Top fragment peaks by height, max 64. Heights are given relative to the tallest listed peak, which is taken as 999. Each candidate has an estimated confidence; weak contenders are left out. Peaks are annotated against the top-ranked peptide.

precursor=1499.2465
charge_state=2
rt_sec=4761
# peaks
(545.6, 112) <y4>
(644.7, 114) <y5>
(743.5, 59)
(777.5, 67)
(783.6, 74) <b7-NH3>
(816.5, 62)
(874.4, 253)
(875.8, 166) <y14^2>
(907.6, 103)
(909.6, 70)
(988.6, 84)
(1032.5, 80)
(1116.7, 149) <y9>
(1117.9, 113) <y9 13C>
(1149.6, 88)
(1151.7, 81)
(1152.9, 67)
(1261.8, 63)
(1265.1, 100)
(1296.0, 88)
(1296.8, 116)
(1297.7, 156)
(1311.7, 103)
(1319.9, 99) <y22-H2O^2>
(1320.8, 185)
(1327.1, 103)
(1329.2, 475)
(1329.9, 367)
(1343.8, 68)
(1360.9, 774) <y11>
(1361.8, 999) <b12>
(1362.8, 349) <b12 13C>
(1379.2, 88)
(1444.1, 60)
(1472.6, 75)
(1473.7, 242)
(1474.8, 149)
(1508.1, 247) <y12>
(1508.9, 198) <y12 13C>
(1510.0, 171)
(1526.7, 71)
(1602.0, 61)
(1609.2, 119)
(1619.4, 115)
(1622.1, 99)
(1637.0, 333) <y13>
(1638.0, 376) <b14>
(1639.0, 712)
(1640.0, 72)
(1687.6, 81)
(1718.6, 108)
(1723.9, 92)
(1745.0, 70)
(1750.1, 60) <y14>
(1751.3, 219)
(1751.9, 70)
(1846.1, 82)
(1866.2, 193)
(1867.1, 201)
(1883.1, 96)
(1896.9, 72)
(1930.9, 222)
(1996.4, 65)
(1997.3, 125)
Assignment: DLLPFTISDMDLEFPFEITEVLQER (good)
Modifications: none
Theoretical neutral mass: 2996.4729 Da
Mass error: +1.9 ppm
Bonds covered: 7 of 24
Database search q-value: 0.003
Order not fixed by the main ion series: D1-D11, P15-F16, E17-E20, L22-R25

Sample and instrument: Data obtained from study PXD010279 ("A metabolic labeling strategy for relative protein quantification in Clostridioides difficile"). The sample is from Clostridioides difficile 630. Recorded for this sample: strain: 630Δerm; material: cells; extract: cytosolic protein fraction; medium: brain heart infusion (BHI) complex medium; time: late exponential phase; internal standard: 15N-labelled cells grown on 15N-CDCM. The proteins underwent trypsin digestion. Which instrument and fragmentation? LTQ Orbitrap Velos and CID. Fragment tolerance: 0.5 m/z.